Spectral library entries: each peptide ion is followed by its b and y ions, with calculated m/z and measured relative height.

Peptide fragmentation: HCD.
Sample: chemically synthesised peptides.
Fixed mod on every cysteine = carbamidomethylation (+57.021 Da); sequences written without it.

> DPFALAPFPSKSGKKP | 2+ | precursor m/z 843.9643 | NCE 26
116.071 [28] "y1"
244.166 [84] "y2"
360.155 [140] "b3"
431.193 [361] "b4"
544.277 [307] "b5"
615.314 [552] "b6"
664.390 [39] "y13^2+"
737.924 [74] "y14^2+"
786.433 [1000] "b15^2+"
786.451 [1000] "y15^2+"
828.494 [92] "y8"
975.562 [47] "y9"
1072.615 [595] "y10"
1143.652 [208] "y11"
1256.736 [87] "y12"

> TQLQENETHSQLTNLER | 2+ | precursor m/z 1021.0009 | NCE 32
175.119 [224] "y1"
230.114 [1000] "b2"
304.162 [122] "y2"
343.198 [235] "b3"
531.289 [170] "y4"
632.336 [194] "y5"
745.420 [162] "y6"
873.479 [175] "y7"
906.448 [205] "y15^2+"
960.511 [548] "y8"
1097.570 [465] "y9"
1198.617 [364] "y10"
1327.660 [151] "y11"
1441.703 [254] "y12"
1570.746 [336] "y13"
1698.804 [122] "y14"

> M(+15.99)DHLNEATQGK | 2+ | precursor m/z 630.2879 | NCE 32
147.113 [372] "y1"
204.134 [750] "y2"
332.193 [161] "y3"
400.129 [276] "b3"
433.241 [232] "y4"
499.257 [1000] "y9^2+"
504.278 [240] "y5"
513.213 [239] "b4"
747.363 [527] "y7"
756.298 [307] "b6"
827.335 [314] "b7"
860.447 [383] "y8"
1056.442 [173] "b9"
1113.463 [150] "b10"

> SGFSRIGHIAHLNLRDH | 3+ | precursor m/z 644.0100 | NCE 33
145.061 [47] "b2"
156.077 [440] "y1"
271.104 [66] "y2"
292.129 [45] "b3"
384.212 [261] "y6^2+"
421.717 [1000] "b8^2+"
427.205 [57] "y3"
452.741 [506] "y7^2+"
478.259 [296] "b9^2+"
488.260 [253] "y8^2+"
513.778 [372] "b10^2+"
535.262 [80] "b5"
540.289 [102] "y4"
544.802 [106] "y9^2+"
582.307 [316] "b11^2+"
613.331 [41] "y10^2+"
638.849 [77] "b12^2+"
641.842 [47] "y11^2+"
648.346 [40] "b6"
654.332 [622] "y5"
695.871 [86] "b13^2+"
698.384 [33] "y12^2+"
705.368 [201] "b7"
752.413 [30] "b14^2+"
767.416 [935] "y6"
819.950 [47] "y14^2+"
842.427 [830] "b8"
887.977 [116] "b16^2+"
893.485 [26] "y15^2+"
904.475 [426] "y7"
955.511 [260] "b9"
975.512 [333] "y8"
1026.548 [485] "b10"
1088.596 [28] "y9"

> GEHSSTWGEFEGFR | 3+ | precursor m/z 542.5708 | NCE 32
175.119 [267] "y1"
187.071 [218] "b2"
322.187 [82] "y2"
324.130 [118] "b3"
328.164 [185] "y5^2+"
379.209 [950] "y3"
393.164 [45] "b7^2+"
411.162 [114] "b4"
421.675 [39] "b8^2+"
486.196 [35] "b9^2+"
498.194 [38] "b5"
508.251 [848] "y4"
599.242 [214] "b6"
655.320 [1000] "y5"
784.362 [197] "y6"
785.321 [166] "b7"
841.384 [523] "y7"
971.385 [175] "b9"

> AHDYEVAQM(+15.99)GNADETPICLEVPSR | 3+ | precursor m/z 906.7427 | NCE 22
175.119 [21] "y1"
209.103 [41] "b2"
262.151 [21] "y2"
324.130 [29] "b3"
359.204 [1000] "y3"
393.674 [8] "b7^2+"
430.718 [60] "y7^2+"
457.704 [22] "b8^2+"
458.272 [249] "y4"
487.194 [40] "b4"
531.221 [66] "b9^2+"
535.787 [849] "y9^2+"
559.732 [14] "b10^2+"
586.311 [175] "y10^2+"
587.315 [236] "y5"
616.236 [146] "b5"
616.754 [59] "b11^2+"
652.272 [235] "b12^2+"
700.399 [149] "y6"
708.345 [8] "y12^2+"
709.786 [109] "b13^2+"
715.305 [310] "b6"
743.864 [17] "y13^2+"
774.307 [149] "b14^2+"
786.342 [186] "b7"
800.885 [8] "y14^2+"
824.831 [373] "b15^2+"
829.396 [20] "y15^2+"
860.429 [292] "y7"
873.357 [40] "b16^2+"
902.914 [49] "y16^2+"
914.400 [176] "b8"
929.899 [46] "b17^2+"
966.943 [34] "y17^2+"
973.514 [57] "y8"
1002.462 [67] "y18^2+"
1009.915 [58] "b18^2+"
1051.996 [15] "y19^2+"
1061.436 [99] "b9"
1066.457 [37] "b19^2+"
1070.566 [908] "y9"
1118.457 [27] "b10"
1130.978 [102] "b20^2+"
1171.614 [151] "y10"
1180.512 [111] "b21^2+"
1232.500 [48] "b11"
1300.657 [73] "y11"
1303.537 [54] "b12"
1415.683 [102] "y12"
1418.564 [28] "b13"
1486.721 [39] "y13"
1547.607 [47] "b14"
1600.764 [8] "y14"
1648.654 [126] "b15"
1657.785 [15] "y15"
1858.791 [13] "b17"